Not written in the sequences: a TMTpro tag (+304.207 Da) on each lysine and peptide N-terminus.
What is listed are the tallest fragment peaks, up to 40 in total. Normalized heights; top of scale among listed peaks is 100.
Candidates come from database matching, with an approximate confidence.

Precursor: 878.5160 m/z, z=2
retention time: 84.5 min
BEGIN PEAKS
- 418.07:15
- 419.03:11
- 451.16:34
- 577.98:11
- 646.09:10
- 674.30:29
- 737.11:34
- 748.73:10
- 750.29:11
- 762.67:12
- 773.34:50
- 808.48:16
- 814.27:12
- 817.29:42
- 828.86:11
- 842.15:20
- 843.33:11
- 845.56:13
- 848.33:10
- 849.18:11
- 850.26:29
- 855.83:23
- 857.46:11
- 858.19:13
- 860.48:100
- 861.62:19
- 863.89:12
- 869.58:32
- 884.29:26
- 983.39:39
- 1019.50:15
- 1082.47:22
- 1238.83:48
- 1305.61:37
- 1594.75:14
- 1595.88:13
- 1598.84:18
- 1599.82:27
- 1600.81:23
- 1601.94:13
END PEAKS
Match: NVGVVVFGNDK [high]
Modified residues: only the fixed ones
Molecular formula: C67[13C]14H132N16[15N]4O22
Precursor mass error: -0.1 ppm
Intensity explained: 35%
Backbone bonds with an ion: 5 of 10
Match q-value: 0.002
Protein's organism: Homo sapiens
Observed mass: 1755.017 Da
Peaks accounted for: [(451.16, "y1"), (674.30, "b4"), (737.11, "y4"), (773.34, "b5"), (869.58, "precursor-H2O 2+"), (884.29, "y5"), (983.39, "y6"), (1019.50, "b7"), (1082.47, "y7"), (1305.61, "b10")]

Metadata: The sample originates from Homo sapiens. The study examines how the acetyltransferase KAT8 acts within the NSL and MSL complexes in human cells. For this interactome part, FLAG-tagged NSL complex members (KANSL2, KANSL3, KAT8) were immunoprecipitated from THP-1 cells and compared with parental THP-1 cells, four replicates each, multiplexed with TMTpro. The protein sample was treated with trypsin for digestion. The instrument in this experiment was Orbitrap Fusion Lumos; ions were fragmented by CID. Expect fragment mass errors of up to 0.5 m/z.